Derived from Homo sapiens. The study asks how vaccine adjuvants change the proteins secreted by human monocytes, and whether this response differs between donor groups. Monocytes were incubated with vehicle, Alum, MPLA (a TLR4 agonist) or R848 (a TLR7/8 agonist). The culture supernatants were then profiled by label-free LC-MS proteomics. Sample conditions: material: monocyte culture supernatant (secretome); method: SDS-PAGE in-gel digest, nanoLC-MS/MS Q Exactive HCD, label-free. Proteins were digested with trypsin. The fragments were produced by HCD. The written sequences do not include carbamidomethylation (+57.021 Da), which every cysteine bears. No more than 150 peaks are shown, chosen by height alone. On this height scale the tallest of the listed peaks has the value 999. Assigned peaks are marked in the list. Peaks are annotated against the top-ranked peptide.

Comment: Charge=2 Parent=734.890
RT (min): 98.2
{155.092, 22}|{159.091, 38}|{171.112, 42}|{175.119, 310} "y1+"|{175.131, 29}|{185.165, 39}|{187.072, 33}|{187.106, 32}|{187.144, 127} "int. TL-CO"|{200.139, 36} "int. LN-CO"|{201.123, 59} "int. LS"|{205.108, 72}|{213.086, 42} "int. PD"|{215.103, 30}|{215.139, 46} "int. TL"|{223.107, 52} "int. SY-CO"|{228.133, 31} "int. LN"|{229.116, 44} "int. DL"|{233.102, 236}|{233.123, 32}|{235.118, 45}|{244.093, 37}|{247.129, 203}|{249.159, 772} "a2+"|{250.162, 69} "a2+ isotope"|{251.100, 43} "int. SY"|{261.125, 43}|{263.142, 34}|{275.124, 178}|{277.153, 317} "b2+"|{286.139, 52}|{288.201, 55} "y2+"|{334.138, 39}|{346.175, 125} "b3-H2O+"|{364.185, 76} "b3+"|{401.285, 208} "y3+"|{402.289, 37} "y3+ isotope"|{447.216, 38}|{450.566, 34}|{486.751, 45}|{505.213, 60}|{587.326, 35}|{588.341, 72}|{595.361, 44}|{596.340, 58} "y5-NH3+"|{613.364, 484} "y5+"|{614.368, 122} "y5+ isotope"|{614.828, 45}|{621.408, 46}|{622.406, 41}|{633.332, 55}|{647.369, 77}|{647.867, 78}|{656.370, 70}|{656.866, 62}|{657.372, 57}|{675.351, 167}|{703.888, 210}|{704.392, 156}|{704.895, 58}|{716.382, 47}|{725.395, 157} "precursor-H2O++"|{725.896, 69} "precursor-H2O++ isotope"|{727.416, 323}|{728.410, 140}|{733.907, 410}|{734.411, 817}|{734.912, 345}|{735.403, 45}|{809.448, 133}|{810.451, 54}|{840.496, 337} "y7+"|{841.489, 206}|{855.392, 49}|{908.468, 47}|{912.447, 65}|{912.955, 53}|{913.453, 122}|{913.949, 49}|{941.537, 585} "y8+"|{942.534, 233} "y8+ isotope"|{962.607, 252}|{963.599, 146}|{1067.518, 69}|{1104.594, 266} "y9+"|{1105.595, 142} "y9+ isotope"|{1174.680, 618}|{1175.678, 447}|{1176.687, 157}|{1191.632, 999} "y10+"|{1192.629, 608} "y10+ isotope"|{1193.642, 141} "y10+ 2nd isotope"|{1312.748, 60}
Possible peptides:
#1 YLSYTLNPDLIR with an M+1 precursor, fairly confident
Mods: none | Calculated monoisotopic mass: 1466.7769 Da | Intensity explained: 48% | Measured neutral mass: 1467.765 Da (M+1 peak) | Stretches of unproven order: Y1-L2, L6-N7, P8-D9